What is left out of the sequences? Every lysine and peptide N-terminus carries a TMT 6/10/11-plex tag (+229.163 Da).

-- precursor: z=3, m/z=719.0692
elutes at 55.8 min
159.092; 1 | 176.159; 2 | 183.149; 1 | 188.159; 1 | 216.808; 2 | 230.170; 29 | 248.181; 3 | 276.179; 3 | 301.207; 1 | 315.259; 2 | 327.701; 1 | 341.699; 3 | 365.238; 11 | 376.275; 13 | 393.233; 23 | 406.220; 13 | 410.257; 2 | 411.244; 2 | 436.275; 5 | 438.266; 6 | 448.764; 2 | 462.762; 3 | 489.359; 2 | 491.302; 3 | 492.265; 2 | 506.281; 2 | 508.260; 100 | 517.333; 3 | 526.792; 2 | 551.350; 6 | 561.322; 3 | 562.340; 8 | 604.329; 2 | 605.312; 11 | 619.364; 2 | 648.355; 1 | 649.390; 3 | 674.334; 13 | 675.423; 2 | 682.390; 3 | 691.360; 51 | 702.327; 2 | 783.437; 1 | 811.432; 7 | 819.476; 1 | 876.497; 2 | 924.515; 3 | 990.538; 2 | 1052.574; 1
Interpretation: AHLMEIQLNGGSIADK
Confidence: very strong
Close rivals: none in contention
Formula: C88[13C]8H161N23[15N]2O28S
Precursor mass error: -0.7 ppm
Share of listed intensity explained: 31%
Bonds covered: 14 of 15
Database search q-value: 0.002
Peak labels:
  376.28 y1 +K
  491.30 y2 +D
  562.34 y3 +A
  675.42 y4 +I
  819.48 y6 +GS
  876.50 y7 +G
  990.54 y8 +N
  301.21 b1 +A
  438.27 b2 +H
  551.35 b3 +L
  276.18 b3^2
  682.39 b4 +M
  341.70 b4^2
  811.43 b5 +E
  406.22 b5^2
  924.52 b6 +I
  462.76 b6^2
  1052.57 b7 +Q
  526.79 b7^2
  783.44 a5
  230.17 tag ion

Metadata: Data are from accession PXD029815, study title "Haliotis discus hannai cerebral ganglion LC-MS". The sample analysed here came from Haliotis discus hannai. Sample conditions: run type: fraction series; material: cerebral ganglion; time of day: 00:00 (group D) and 12:00 (group L) mixed in TMT set. The protease here was trypsin. Spectra were acquired by HCD fragmentation; the instrument was LTQ FT.